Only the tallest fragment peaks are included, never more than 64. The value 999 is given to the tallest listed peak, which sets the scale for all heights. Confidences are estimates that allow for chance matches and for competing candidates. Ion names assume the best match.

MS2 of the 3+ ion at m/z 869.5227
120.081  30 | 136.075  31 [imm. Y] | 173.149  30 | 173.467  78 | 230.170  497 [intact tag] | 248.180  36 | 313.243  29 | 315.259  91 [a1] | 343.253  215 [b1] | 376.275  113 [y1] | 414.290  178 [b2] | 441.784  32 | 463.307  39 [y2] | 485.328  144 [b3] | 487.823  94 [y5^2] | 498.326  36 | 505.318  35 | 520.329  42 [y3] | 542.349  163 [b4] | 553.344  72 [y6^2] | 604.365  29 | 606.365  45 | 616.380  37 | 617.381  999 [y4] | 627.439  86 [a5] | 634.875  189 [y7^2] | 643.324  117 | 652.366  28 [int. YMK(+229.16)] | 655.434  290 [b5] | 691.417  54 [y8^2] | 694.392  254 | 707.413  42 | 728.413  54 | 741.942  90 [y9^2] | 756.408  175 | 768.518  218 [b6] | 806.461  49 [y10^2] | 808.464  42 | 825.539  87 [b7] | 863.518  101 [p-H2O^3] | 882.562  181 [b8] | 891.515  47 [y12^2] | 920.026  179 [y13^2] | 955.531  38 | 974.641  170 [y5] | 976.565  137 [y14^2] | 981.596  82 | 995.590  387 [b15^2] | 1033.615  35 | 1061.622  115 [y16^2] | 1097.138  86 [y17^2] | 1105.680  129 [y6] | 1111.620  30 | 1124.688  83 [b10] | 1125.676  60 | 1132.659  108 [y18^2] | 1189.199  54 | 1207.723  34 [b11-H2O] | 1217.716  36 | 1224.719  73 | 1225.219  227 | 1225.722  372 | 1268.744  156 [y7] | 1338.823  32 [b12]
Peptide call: (+229.16)-LAAGILGGLETIYMK(+229.16)PGSK(+229.16)
Probability: 0.99
Formula: C111[13C]12H207N24[15N]3O31S
Precursor mass error: -0.9 ppm
Intensity explained: 73%
Bond coverage: 18 of 18
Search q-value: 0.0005
Order not fixed by the main ion series: none

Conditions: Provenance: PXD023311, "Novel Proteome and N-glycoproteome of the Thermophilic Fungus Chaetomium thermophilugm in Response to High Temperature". Sample origin: Thermochaetoides thermophila. Recorded for this sample: strain: CGMCC 3.17990; material: mycelium; medium: CCM medium; time: 3 days growth; temperature: 30, 50 and 55 °C mixed in one TMT set; fraction: 16. Digestion was done with trypsin. Fragmentation by HCD; spectra measured on Q Exactive Plus.